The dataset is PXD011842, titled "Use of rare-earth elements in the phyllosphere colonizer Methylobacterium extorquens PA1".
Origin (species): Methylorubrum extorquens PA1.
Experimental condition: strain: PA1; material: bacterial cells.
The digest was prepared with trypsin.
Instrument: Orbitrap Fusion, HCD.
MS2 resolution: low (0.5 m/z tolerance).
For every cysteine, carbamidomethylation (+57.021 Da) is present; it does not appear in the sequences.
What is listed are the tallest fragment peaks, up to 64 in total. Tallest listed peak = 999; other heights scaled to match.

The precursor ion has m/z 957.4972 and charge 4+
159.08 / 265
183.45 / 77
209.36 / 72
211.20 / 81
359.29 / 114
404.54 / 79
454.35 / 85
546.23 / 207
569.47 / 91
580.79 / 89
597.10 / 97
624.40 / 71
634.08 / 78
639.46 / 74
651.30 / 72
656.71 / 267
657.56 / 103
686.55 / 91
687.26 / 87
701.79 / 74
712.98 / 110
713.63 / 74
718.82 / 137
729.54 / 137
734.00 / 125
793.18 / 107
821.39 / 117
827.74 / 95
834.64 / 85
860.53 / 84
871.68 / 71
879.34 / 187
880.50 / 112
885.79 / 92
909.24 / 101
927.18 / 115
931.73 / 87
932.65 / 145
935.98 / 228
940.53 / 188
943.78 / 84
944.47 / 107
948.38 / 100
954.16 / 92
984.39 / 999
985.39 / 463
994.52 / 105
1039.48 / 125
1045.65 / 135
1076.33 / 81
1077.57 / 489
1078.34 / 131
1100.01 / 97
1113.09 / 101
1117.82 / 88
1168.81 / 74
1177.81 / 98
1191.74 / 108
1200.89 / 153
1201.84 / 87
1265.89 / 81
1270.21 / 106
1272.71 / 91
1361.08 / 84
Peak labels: imm(W) (159.08), y6 (546.23), y19³⁺ (656.71), y15²⁺ (793.18), y18²⁺ (935.98), y9 (940.53), y19²⁺ (984.39), y10 (1039.48), y20²⁺ or b21-H2O²⁺ (1077.57), y21²⁺ or b22-H2O²⁺ (1113.09), y12 (1265.89), y24²⁺ (1270.21), b25-H2O²⁺ (1272.71)
First choice: STPGFGITLTNQAGEEAWPITAATFILVHKEAADAAK
Reliability: 90%
Could also be: n/a
Monoisotopic mass: 3825.9578 Da
Precursor error: +0.5 ppm
Matched intensity: 38%
Bonds covered: 8 of 36